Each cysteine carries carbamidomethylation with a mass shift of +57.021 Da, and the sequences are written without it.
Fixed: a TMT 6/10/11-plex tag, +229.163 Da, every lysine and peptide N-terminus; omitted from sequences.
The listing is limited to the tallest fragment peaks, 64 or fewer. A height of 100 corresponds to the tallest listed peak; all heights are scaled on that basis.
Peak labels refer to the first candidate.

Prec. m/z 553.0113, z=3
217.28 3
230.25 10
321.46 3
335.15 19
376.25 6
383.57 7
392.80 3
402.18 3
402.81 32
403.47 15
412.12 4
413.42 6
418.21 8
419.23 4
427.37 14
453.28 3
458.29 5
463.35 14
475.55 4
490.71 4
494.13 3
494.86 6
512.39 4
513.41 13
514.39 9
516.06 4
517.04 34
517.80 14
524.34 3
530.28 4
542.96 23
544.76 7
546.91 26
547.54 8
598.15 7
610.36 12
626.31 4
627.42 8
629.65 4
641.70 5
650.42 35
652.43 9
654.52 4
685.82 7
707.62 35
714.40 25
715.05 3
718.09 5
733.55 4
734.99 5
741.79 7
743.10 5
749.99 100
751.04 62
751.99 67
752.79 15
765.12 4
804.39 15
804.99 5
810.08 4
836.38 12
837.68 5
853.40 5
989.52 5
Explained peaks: 376.25 (y1) | 463.35 (y2) | 610.36 (y3) | 707.62 (y4) | 804.39 (y5) | 402.81 (y5^2) | 494.86 (y7^2) | 629.65 (y9^2) | 513.41 (b3) | 335.15 (b4^2) | 427.37 (b6^2) | 524.34 (b8^2) | 652.43 (b4-17) | 418.21 (b6-18^2)
Ranking: {"GLLRPSPPFSK": 0.99}
Mods: only the fixed ones
Precursor mass error: -0.5 ppm
Intensity explained: 23%
Backbone bonds with an ion: 8 of 10
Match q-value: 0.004

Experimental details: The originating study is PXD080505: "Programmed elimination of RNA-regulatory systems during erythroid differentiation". The study's record names Homo sapiens and Mus musculus. Experimental condition: material: sorted blood reticulocytes; method: TMT multiplexed, SPS-MS3 with FAIMS; fraction: BPRP fraction 11. The proteins were cleaved with trypsin. The peptide ions were fragmented by CID. MS2 resolution: low (0.5 m/z tolerance).